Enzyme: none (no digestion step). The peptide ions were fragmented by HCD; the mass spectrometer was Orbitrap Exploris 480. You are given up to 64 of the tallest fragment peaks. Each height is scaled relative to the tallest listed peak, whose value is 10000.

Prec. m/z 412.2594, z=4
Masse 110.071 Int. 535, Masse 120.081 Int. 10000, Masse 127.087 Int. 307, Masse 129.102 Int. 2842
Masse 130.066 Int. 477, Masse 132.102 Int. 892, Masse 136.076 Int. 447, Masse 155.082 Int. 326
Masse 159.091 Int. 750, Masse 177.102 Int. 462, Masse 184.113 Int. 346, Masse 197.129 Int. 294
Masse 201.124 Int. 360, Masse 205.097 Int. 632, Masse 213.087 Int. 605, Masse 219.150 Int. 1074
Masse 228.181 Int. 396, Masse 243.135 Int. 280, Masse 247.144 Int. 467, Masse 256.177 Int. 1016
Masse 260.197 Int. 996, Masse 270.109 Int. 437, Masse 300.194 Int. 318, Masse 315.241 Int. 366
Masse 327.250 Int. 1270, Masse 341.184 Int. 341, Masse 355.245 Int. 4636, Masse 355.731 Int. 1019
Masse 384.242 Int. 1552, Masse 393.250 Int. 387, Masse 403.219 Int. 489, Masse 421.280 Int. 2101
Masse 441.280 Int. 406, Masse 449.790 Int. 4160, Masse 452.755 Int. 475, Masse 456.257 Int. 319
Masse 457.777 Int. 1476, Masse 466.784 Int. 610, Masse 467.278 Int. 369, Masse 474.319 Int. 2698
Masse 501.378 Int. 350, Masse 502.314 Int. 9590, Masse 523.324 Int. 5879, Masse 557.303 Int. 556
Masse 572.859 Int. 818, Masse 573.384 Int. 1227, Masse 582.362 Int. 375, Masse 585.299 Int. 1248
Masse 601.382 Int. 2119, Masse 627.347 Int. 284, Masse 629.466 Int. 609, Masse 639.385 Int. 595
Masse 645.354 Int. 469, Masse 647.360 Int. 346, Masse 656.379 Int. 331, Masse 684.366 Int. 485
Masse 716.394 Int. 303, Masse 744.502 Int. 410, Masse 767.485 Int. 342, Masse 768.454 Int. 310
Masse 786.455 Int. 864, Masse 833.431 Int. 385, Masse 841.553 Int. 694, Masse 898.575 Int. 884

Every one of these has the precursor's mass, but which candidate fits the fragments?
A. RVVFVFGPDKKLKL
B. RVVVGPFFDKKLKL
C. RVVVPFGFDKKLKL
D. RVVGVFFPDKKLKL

Option A: RVVFVFGPDKKLKL. How many b and y ions does each candidate match? 17 for A, 8 for B, 8 for C and 10 for D.

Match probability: 99%
Peaks accounted for: {"120.081": "b2-NH3^2", "127.087": "internal GP-CO", "132.102": "y1", "155.082": "internal GP", "177.102": "internal FG-CO", "205.097": "internal FG", "213.087": "internal PD", "219.150": "internal VF-CO", "228.181": "a2", "247.144": "internal VF", "256.177": "b2", "260.197": "y2", "270.109": "internal GPD", "300.194": "y8^3", "315.241": "y5^2", "327.250": "a3", "341.184": "internal PDK", "355.245": "b3", "421.280": "y7^2", "441.280": "y8-NH3^2", "449.790": "y8^2", "474.319": "a4", "501.378": "y4", "502.314": "b4", "523.324": "y9^2", "572.859": "y10^2", "573.384": "a5", "582.362": "internal PDKKL", "601.382": "b5", "629.466": "y5", "744.502": "y6", "841.553": "y7", "898.575": "y8"}